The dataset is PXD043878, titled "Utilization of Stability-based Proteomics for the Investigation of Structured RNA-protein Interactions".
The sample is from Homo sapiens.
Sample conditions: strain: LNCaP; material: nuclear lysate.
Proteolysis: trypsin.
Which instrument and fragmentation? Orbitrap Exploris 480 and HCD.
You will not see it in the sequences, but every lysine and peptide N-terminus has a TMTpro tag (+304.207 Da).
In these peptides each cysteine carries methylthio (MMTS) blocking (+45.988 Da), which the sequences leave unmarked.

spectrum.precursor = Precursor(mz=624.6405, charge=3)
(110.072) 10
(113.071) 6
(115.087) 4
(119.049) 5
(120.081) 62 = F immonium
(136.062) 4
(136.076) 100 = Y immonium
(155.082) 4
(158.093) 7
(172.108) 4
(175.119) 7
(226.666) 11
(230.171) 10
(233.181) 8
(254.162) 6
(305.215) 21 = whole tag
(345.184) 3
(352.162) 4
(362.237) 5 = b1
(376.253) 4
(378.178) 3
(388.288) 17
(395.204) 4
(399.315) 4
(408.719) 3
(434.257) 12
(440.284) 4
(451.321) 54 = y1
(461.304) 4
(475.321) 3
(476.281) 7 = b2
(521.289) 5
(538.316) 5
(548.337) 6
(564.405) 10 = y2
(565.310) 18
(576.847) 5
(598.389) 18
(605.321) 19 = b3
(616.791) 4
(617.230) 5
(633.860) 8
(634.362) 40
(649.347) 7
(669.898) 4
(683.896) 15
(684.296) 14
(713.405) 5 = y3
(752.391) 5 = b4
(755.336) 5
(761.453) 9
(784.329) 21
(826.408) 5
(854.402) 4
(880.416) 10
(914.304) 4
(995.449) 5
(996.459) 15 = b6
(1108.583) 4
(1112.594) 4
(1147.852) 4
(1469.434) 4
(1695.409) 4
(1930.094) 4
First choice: GNEFEDYCLK
Estimated confidence: 99%
Other possibilities: none found
Elemental formula: C70[13C]14H128N14[15N]4O25S2
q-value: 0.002
Source protein: Probable ATP-dependent RNA helicase DDX6 (DDX6, P26196)
Protein positions: 95-104
Taxon: Homo sapiens
Precursor neutral mass: 1870.900 Da
Order not shown by the fragments: E5-D6